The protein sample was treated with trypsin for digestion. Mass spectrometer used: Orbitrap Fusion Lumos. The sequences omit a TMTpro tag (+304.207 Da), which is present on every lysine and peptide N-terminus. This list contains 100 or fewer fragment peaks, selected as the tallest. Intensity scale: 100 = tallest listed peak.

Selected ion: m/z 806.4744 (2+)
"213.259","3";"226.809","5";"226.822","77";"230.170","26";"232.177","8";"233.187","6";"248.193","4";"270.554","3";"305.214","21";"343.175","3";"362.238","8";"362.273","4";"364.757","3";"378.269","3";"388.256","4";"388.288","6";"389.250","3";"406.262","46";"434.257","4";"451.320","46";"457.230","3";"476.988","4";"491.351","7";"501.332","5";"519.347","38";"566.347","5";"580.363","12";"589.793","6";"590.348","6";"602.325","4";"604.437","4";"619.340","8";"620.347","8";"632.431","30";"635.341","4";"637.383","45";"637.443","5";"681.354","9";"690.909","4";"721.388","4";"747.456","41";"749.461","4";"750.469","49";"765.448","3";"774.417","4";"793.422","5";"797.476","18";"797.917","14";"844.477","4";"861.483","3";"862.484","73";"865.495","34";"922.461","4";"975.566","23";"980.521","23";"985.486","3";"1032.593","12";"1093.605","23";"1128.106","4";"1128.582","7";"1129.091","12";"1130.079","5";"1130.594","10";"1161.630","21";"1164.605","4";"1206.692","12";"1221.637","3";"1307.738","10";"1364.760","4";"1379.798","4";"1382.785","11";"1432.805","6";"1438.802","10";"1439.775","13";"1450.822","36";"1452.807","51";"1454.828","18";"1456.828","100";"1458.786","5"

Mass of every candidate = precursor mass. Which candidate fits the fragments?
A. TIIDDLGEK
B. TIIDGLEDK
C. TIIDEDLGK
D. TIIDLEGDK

It's A: TIIDDLGEK. Compare the matched b and y ions: 16 for A, 11 for B, 10 for C and 11 for D.

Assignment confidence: firm, 99%
Annotation: 305.214: intact tag | 378.269: a1 | 406.262: b1 | 451.320: y1 | 457.230: int(IIDD) | 491.351: a2 | 501.332: b2-H2O | 519.347: b2 | 580.363: y2 | 604.437: a3 | 632.431: b3 | 637.383: y3 | 747.456: b4 | 750.469: y4 | 797.476: p-H2O^2 | 844.477: b5-H2O | 862.484: b5 | 865.495: y5 | 975.566: b6 | 980.521: y6 | 1032.593: b7 | 1093.605: y7 | 1161.630: b8 | 1206.692: y8